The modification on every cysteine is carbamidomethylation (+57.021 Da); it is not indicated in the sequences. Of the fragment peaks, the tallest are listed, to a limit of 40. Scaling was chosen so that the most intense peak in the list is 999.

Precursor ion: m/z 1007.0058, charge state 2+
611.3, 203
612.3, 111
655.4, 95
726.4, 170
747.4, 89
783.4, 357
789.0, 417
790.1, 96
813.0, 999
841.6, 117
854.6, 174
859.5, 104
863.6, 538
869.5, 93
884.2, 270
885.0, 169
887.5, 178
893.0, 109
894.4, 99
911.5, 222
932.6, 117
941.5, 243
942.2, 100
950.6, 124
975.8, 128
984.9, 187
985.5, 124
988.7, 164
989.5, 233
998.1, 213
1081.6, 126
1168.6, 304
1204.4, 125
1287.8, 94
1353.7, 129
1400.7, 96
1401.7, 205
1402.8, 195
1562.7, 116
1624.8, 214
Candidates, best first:
1. TWTPSSGKSAVQGPPERDL	very strong, 99%
Modifications: none
Formula: C87H137N25O30
Share of listed intensity explained: 56%
Backbone bonds with an ion: 10 of 18
Neutral mass: 2011.997 Da
Order taken from the database: T1-W2, P4-S6, G7-K8, A10-V11, P14-R17
Fragment assignments: y6 (726.4); y7 (783.4); y8 (911.5); y10 (1081.6); y11 (1168.6); y13 (1353.7); y16 (1624.8); y16²⁺ (813.0); y17²⁺ (863.6); b13 (1287.8); b17²⁺ (884.2); b18²⁺ (941.5); y5-H2O (611.3); y8-NH3 (894.4); b10-H2O (985.5); b9 or b18-H2O²⁺ (932.6); precursor-H2O²⁺ (998.1)

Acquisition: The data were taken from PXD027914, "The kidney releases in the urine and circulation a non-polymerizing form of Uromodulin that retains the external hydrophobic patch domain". The sample comes from Homo sapiens. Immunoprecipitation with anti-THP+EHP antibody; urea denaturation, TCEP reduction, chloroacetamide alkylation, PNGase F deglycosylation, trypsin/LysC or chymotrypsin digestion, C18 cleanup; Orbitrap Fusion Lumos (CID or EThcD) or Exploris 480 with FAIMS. Experimental condition: method: Orbitrap Fusion Lumos, chymotrypsin digest, CID. For digestion, chymotrypsin was used. Fragmentation: CID. Fragment masses are of low resolution, good to about 0.5 m/z.